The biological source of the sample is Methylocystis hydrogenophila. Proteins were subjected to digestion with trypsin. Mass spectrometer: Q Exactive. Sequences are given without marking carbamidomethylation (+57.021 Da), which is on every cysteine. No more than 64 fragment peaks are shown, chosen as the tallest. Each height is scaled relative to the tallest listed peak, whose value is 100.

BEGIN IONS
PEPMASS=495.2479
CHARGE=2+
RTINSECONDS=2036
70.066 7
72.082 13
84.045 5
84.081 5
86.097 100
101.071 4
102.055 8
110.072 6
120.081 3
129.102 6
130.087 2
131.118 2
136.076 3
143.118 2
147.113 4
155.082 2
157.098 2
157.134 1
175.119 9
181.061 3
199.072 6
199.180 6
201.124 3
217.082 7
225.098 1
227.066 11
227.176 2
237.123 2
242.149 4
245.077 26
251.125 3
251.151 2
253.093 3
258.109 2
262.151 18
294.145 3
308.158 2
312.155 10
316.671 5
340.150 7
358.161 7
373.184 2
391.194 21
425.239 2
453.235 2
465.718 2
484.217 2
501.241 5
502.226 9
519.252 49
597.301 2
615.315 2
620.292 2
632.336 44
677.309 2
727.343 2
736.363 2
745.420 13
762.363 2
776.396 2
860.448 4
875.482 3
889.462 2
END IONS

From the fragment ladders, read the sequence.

For precursor m/z 495.2479 and charge 2+: neutral mass 988.481 Da.

y series, C-terminal end first, starting from the mass of water plus a proton (19.018):
y1 175.119: +156.101 = R
y2 262.151: +87.032 = S
y3 391.194: +129.043 = E
y4 519.252: +128.058 = Q
y5 632.336: +113.084 = L/I
y6 745.420: +113.084 = L/I
y7 860.448: +115.028 = D
Last y ion to MH+: 129.04 = E

b series, N-terminal residue first, counted from a proton (1.007):
b2 245.077: +244.070 = a mass that would fit D + E, or M(+15.99) + P
b3 358.161: +113.084 = L/I

The matched sequence, EDILQESR, has a theoretical mass of 988.483 Da. The mass differences alone cannot distinguish L from I.

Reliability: 99%
Peaks accounted for: [(86.10, "immonium L/I"), (519.25, "y4"), (632.34, "y5"), (245.08, "b2"), (391.19, "y3"), (262.15, "y2"), (745.42, "y6"), (227.07, "b2-H2O"), (502.23, "y4-NH3"), (175.12, "y1"), (102.06, "a1"), (358.16, "b3"), (217.08, "a2"), (340.15, "b3-H2O"), (199.18, "IL-CO internal"), (501.24, "y4-H2O"), (84.05, "immonium E-H2O"), (316.67, "y5²⁺"), (242.15, "LQ internal"), (860.45, "y7"), (101.07, "immonium Q"), (251.13, "y4-H2O²⁺"), (308.16, "y5-NH3²⁺"), (227.18, "IL internal"), (615.32, "y5-NH3"), (453.24, "b4-H2O"), (373.18, "y3-H2O"), (258.11, "QE internal")]